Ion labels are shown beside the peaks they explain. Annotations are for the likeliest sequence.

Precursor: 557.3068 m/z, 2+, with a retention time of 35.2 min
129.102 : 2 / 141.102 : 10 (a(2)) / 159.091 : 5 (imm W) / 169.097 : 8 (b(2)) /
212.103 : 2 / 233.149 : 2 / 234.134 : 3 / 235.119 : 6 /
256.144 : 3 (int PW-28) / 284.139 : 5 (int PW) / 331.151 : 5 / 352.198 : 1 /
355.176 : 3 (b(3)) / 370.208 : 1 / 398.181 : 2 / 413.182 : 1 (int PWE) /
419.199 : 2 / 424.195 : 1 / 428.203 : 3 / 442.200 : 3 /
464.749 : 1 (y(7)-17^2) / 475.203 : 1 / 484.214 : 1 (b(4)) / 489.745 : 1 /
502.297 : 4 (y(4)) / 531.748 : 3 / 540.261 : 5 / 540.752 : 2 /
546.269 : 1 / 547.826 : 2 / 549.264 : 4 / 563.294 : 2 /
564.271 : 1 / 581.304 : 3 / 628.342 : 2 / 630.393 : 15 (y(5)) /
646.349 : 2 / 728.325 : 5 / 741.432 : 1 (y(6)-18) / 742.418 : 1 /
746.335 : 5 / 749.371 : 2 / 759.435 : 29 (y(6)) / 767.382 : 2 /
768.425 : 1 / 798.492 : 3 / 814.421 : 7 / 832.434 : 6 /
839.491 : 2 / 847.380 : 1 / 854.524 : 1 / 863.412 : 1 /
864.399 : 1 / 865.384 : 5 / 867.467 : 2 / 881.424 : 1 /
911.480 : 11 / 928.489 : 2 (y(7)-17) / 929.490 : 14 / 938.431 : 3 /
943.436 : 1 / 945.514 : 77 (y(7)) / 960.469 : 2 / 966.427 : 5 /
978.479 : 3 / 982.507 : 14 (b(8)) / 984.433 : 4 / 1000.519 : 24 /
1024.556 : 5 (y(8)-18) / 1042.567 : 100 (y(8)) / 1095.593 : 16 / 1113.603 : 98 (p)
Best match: APWEKRVDL (0.99)
Elemental formula: C51H80N14O14 | Theoretical neutral mass: 1112.5978 Da | Matched intensity: 67% | Cleavages seen: 6 of 8 | Taxon: Homo sapiens | Order not shown by the fragments: R6-D8

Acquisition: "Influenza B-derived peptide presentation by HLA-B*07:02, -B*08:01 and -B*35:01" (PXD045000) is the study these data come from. The sample originates from Homo sapiens. The sample: strain: C1R.B*07:02; material: B-lymphoblastoid cells; genotype: transfected with HLA-B*07:02; treatment: uninfected; extract: HLA class I peptides immunopurified with W6/32 antibody; fraction: pool 7. Protease treatment was omitted before the peptides were measured. Acquisition instrument: Q Exactive.